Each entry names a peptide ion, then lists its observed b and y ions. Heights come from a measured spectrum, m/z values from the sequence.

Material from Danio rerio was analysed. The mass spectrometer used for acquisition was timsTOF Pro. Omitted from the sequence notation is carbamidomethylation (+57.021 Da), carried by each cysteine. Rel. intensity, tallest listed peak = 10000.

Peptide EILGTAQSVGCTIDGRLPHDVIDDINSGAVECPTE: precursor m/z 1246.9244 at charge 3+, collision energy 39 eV
(346.161, 10000) "y3+"
(413.239, 8735) "b4+"
(506.192, 7368) "y4+"
(635.234, 6421) "y5+"
(1061.023, 4316) "b20++"
(514.287, 4211) "b5+"
(949.393, 4211) "y9+"
(1176.520, 4106) "y11+"
(1470.179, 3684) "y27++"
(862.361, 3579) "y8+"
(1697.306, 3474) "b32++"
(1617.291, 3157) "b31++"
(734.303, 2947) "y6+"
(1420.645, 2527) "y26++"
(1692.278, 2527) "y32++"
(956.505, 2000) "b10+"
(1063.436, 1263) "y10+"
(713.383, 1158) "b7+"
(1552.770, 1158) "b30++"
(1618.726, 1158) "y15+"
(1577.724, 947) "y29++"

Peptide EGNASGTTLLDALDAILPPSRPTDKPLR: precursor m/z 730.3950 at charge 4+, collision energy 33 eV
(632.362, 10000) "y11++"
(513.351, 3003) "y4+"
(688.904, 2510) "y12++"
(1243.616, 2319) "b13+"
(745.446, 2091) "y13++"
(930.539, 1863) "y17++"
(895.020, 1559) "y16++"
(988.052, 1559) "y18++"
(617.253, 1406) "b7+"
(1059.495, 1406) "b11+"
(1069.611, 1331) "y9+"
(372.151, 1141) "b4+"
(1044.594, 1064) "y19++"
(516.205, 1027) "b6+"
(1130.532, 1027) "b12+"
(385.256, 989) "y3+"
(583.836, 989) "y10++"
(301.114, 950) "b3+"
(944.468, 912) "b10+"
(831.384, 875) "b9+"
(459.183, 798) "b5+"
(780.965, 760) "y14++"
(718.300, 684) "b8+"
(838.478, 456) "y15++"
(826.478, 342) "y7+"

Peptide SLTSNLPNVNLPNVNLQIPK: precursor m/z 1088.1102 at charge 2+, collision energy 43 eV
(616.330, 10000) "b6+"
(503.246, 8379) "b5+"
(1022.599, 6621) "y9+"
(1153.621, 5542) "b11+"
(713.383, 5269) "b7+"
(712.435, 5137) "y6+"
(598.392, 4055) "y5+"
(357.250, 3379) "y3+"
(1249.726, 3108) "y11+"
(926.494, 2568) "b9+"
(485.308, 2297) "y4+"
(302.171, 1351) "b3+"
(1040.537, 1216) "b10+"

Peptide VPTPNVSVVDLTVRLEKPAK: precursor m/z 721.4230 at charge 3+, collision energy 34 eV
(577.866, 10000) "y10++"
(827.499, 6665) "y15++"
(443.298, 6538) "y4+"
(1008.578, 6284) "b19++"
(777.964, 5640) "y14++"
(298.176, 4871) "b3+"
(893.509, 4871) "b9+"
(1008.536, 4744) "b10+"
(924.533, 3845) "b17++"
(933.046, 2820) "y17++"
(940.594, 2820) "y8+"
(734.448, 2435) "y13++"
(1032.097, 1666) "y19++"
(884.520, 1538) "y16++"
(983.570, 1282) "y18++"

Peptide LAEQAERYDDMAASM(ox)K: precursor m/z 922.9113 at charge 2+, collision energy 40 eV
(452.217, 10000) "y4+"
(294.148, 4221) "y2+"
(513.267, 3669) "b5+"
(654.295, 3669) "y6+"
(884.349, 3579) "y8+"
(1076.501, 3486) "b9+"
(769.322, 3210) "y7+"
(642.309, 3120) "b6+"
(381.180, 2294) "y3+"
(523.254, 2018) "y5+"
(442.230, 1743) "b4+"
(1191.528, 1284) "b10+"
(798.410, 1009) "b7+"

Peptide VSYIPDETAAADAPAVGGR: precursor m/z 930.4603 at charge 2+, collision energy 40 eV
(350.171, 10000) "b3+"
(463.255, 3611) "b4+"
(884.458, 2917) "y10+"
(976.462, 2825) "b9+"
(289.162, 2593) "y3+"
(556.320, 2177) "y6+"
(742.384, 1945) "y8+"
(388.230, 1805) "y4+"
(627.357, 1759) "y7+"
(813.421, 1620) "y9+"
(905.425, 1528) "b8+"
(1397.666, 1482) "y15+"
(459.267, 1250) "y5+"
(560.308, 1157) "b5+"
(1056.543, 1019) "y12+"
(1304.600, 972) "b13+"
(675.335, 463) "b6+"
(955.496, 463) "y11+"
(1047.499, 417) "b10+"

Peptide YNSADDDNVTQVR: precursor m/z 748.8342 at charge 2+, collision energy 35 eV
(503.294, 10000) "y4+"
(278.114, 9868) "b2+"
(602.362, 9478) "y5+"
(402.246, 8564) "y3+"
(1061.486, 8105) "y9+"
(365.146, 6992) "b3+"
(716.405, 5884) "y6+"
(436.183, 5688) "b4+"
(551.210, 4314) "b5+"
(831.432, 3792) "y7+"
(946.459, 3071) "y8+"
(1132.523, 2744) "y10+"
(274.187, 2026) "y2+"
(1333.598, 2026) "y12+"
(666.237, 1960) "b6+"
(1219.555, 1765) "y11+"
(994.375, 1699) "b9+"
(1095.422, 1503) "b10+"
(781.263, 588) "b7+"
(895.306, 588) "b8+"

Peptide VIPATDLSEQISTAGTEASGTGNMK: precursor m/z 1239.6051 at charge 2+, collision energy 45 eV
(1052.468, 10000) "y11+"
(607.287, 9048) "y6+"
(694.319, 8096) "y7+"
(381.250, 7300) "b4+"
(392.196, 7144) "y3+"
(482.297, 7144) "b5+"
(550.265, 7144) "y5+"
(213.160, 5874) "b2+"
(597.324, 5713) "b6+"
(449.218, 5078) "y4+"
(1426.742, 4919) "b14+"
(1167.626, 4602) "b11+"
(278.153, 3809) "y2+"
(1254.658, 3333) "b12+"
(1584.812, 3174) "b16+"
(1123.505, 3015) "y12+"
(710.408, 1904) "b7+"
(1224.552, 1904) "y13+"
(765.356, 1587) "y8+"
(797.440, 1587) "b8+"
(995.446, 1587) "y10+"
(926.483, 1428) "b9+"
(1054.542, 1428) "b10+"
(1311.584, 1428) "y14+"
(1355.705, 1428) "b13+"

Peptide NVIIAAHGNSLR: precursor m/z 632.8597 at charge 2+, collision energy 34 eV
(825.433, 10000) "y8+"
(683.358, 7031) "y6+"
(327.203, 6313) "b3+"
(938.517, 4673) "y9+"
(546.299, 2590) "y5+"
(1051.601, 2211) "y10+"
(440.287, 2147) "b4+"
(214.119, 1621) "b2+"
(511.324, 1516) "b5+"
(754.395, 1284) "y7+"
(288.203, 969) "y2+"
(375.235, 821) "y3+"
(582.361, 821) "b6+"
(890.484, 632) "b9+"
(489.278, 274) "y4+"
(719.420, 253) "b7+"
(776.441, 211) "b8+"

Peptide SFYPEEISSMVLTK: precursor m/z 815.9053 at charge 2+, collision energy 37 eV
(765.417, 10000) "y7+"
(398.171, 8169) "b3+"
(1233.640, 7026) "y11+"
(878.502, 6113) "y8+"
(460.313, 4722) "y4+"
(361.245, 4360) "y3+"
(678.385, 3945) "y6+"
(1007.544, 3862) "y9+"
(1136.587, 3611) "y10+"
(235.108, 2917) "b2+"
(591.353, 2834) "y5+"
(866.393, 2805) "b7+"
(495.224, 2778) "b4+"
(248.160, 1805) "y2+"
(753.309, 1777) "b6+"
(624.266, 1166) "b5+"
(1040.457, 750) "b9+"
(1396.703, 695) "y12+"
(1383.650, 528) "b12+"
(953.425, 305) "b8+"
(1270.566, 278) "b11+"

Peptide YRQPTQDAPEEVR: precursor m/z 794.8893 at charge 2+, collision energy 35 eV
(448.230, 10000) "b3+"
(274.187, 9668) "y2+"
(1044.496, 7832) "y9+"
(700.362, 7500) "y6+"
(960.453, 6831) "b8+"
(629.325, 6499) "y5+"
(889.416, 5835) "b7+"
(1141.548, 4834) "y10+"
(403.230, 4500) "y3+"
(545.283, 3000) "b4+"
(320.172, 2000) "b2+"
(815.389, 1666) "y7+"

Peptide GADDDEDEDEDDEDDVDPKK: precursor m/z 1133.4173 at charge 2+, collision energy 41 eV
(372.261, 10000) "y3+"
(474.147, 7407) "b5+"
(1091.328, 6851) "b10+"
(359.120, 6665) "b4+"
(603.189, 5557) "b6+"
(586.356, 5371) "y5+"
(275.208, 5000) "y2+"
(718.216, 4075) "b7+"
(701.383, 3704) "y6+"
(847.259, 1852) "b8+"
(244.093, 1666) "b3+"

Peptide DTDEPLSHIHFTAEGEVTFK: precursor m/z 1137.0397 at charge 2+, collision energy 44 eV
(494.297, 10000) "y4+"
(680.361, 5342) "y6+"
(294.181, 1506) "y2+"
(880.441, 1233) "y8+"
(895.379, 1233) "b8+"

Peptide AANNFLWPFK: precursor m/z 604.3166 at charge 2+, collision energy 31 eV
(391.234, 10000) "y3+"
(294.181, 5508) "y2+"
(371.167, 3772) "b4+"
(690.397, 3652) "y5+"
(817.399, 2815) "b7+"
(951.509, 2455) "y7+"
(1136.589, 2335) "y9+"
(1065.552, 1797) "y8+"
(257.124, 1556) "b3+"
(518.236, 1497) "b5+"
(837.466, 1377) "y6+"
(631.320, 778) "b6+"
(577.313, 539) "y4+"